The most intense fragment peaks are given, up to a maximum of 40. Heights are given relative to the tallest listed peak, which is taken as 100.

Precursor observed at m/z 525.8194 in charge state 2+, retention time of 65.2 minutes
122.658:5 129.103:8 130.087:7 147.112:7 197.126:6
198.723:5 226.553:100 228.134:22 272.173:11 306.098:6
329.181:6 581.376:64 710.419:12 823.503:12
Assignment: GGLLEPVIPR
Probability: 90%
Runners-up: none
Mods: none | Chemical formula: C48H83N13O13 | Error: +0.9 ppm | Cleavages seen: 4 of 9 | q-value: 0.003 | Protein match: Chaperone protein DnaK (dnaK, A0A1M7SUU0) | Neutral mass: 1049.624 Da
Annotation:
228.134  b3
272.173  y2
581.376  y5
710.419  y6
823.503  y7

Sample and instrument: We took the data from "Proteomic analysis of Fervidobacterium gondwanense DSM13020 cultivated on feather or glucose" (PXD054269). Origin (species): Fervidobacterium gondwanense DSM 13020. The study asks which enzymes thermophilic Fervidobacterium strains use to degrade feather keratin, comparing cells grown on chicken feather or glucose as sole carbon source. This dataset covers the non-keratinolytic strain F. gondwanense DSM 13020, used as a negative control, with both cellular proteome and exoproteome analysed by label-free shotgun proteomics. Sample details: strain: DSM 13020; genome: CP126501. Protein cleavage by trypsin. The measurements were made on Orbitrap Exploris 480.